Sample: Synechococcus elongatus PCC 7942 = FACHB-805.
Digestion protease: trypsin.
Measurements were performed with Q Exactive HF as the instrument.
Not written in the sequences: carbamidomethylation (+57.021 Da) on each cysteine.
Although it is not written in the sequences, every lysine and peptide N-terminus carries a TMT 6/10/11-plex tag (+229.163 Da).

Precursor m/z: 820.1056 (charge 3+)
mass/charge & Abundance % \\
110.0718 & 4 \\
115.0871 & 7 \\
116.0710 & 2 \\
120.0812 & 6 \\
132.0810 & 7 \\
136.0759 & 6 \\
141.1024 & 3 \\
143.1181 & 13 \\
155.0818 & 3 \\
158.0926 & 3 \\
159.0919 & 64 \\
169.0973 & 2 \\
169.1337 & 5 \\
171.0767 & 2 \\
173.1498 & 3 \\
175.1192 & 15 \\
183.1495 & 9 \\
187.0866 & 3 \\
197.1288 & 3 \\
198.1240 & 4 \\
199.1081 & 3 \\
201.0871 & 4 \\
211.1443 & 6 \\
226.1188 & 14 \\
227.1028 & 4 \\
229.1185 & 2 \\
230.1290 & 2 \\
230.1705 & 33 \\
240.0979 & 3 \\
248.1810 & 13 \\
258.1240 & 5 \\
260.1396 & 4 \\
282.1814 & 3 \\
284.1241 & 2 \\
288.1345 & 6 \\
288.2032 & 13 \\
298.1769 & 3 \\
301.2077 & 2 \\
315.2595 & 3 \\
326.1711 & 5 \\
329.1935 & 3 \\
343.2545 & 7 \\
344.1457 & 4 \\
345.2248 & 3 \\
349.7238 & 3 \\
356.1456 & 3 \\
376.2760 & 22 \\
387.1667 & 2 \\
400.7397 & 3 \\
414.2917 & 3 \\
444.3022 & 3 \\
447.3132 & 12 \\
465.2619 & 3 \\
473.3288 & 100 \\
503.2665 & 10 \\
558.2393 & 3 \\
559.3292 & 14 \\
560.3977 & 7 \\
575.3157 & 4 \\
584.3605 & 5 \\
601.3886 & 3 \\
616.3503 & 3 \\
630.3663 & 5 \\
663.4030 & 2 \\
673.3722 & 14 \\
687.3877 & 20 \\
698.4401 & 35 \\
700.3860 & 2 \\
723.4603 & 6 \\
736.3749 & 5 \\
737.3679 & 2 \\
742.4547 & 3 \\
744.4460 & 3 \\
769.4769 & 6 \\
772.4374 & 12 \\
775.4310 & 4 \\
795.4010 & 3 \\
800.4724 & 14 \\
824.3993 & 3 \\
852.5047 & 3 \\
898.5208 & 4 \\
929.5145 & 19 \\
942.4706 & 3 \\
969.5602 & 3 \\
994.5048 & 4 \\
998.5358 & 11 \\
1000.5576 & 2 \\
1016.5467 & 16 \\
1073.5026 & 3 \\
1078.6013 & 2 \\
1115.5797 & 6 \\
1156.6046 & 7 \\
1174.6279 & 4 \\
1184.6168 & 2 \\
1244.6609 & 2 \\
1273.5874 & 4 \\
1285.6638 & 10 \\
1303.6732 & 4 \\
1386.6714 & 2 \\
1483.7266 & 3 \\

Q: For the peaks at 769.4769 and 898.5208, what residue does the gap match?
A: With a residue mass of 129.0426, glutamate (E) matches the gap of 129.0439.

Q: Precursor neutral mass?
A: 2457.295 Da, found by subtracting 1.00728 from the m/z and multiplying the difference by 3.

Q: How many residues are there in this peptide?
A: Residues: 18.

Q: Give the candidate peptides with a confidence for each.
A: ITDAGLESWTWAEAPQPK [0.99]

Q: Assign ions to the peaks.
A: AP-CO internal 141.1024 | imm(W) 159.0919 | AP internal 169.0973 | PQ-CO internal 198.1240 | AE internal 201.0871 | PQ internal 226.1188 | WA-CO internal 230.1290 | cleaved tag 230.1705 | WA internal 258.1240 | WT-CO internal 260.1396 | WT internal 288.1345 | a1 315.2595 | b1 343.2545 | y4(2+) 349.7238 | y1 376.2760 | WAE internal 387.1667 | b2 444.3022 | y2 473.3288 | b3 559.3292 | y3-NH3 584.3605 | y3 601.3886 | b4 630.3663 | b5 687.3877 | y4 698.4401 | y5 769.4769 | b6 800.4724 | y6 898.5208 | b7 929.5145 | y7 969.5602 | b8-H2O 998.5358 | b8 1016.5467 | b9-H2O 1184.6168 | b10-H2O 1285.6638 | b10 1303.6732

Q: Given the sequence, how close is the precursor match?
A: Calculation gives m/z 820.1055, hence an error of +0.2 ppm.

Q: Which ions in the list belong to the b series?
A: b1, b2, b3, b4, b5, b6, b7, b8 and b10.